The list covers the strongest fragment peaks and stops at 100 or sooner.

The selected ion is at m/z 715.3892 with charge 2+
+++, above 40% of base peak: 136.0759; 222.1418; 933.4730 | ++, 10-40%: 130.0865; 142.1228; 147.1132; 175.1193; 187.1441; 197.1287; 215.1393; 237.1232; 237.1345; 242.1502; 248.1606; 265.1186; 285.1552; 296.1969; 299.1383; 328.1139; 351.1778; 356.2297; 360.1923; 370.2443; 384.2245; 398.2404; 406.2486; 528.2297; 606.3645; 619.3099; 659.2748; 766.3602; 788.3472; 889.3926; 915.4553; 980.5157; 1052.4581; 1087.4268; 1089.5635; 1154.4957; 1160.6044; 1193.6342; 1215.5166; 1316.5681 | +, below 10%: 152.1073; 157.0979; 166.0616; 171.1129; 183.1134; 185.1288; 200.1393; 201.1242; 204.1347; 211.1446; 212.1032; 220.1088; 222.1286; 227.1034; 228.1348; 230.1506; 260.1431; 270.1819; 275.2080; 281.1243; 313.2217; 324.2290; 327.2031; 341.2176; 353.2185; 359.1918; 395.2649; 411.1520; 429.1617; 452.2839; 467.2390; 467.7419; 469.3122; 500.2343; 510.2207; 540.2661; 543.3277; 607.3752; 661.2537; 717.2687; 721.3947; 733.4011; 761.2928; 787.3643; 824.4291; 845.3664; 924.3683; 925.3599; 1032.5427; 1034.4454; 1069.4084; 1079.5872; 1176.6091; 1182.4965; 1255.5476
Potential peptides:
- VGIAGVPDDTVMKK (0.99)
Modifications: none
Molecular formula: C62H108N16O20S
Precursor error: -0.6 ppm
Bond coverage: 10 of 13
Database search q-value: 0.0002
Protein's organism: Cajanus cajan
Measured neutral mass: 1428.764 Da
Residues the ladder does not order: V1-G2, P7-D8, T10-V11
Fragment matches:
ion	m/z
y1-NH3	130.0865
y1	147.1132
b2	157.0979
int. AGV	228.1348
int. GIA	242.1502
b3	270.1819
y2	275.2080
a4	313.2217
int. PDD	328.1139
b4	341.2176
a5	370.2443
b5	398.2404
y3	406.2486
int. PDDT	429.1617
y8++	467.2390
y8++ 13C	467.7419
int. PDDTV	528.2297
y5	606.3645
int. PDDTVM	659.2748
y6	721.3947
y8-H2O	915.4553
y8	933.4730
y9	1032.5427
y10	1089.5635
y11	1160.6044

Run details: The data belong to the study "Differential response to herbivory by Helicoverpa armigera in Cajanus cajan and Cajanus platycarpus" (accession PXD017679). The biological material was derived from Cajanus cajan. Digestion enzyme: trypsin. Spectrometer: Q Exactive HF.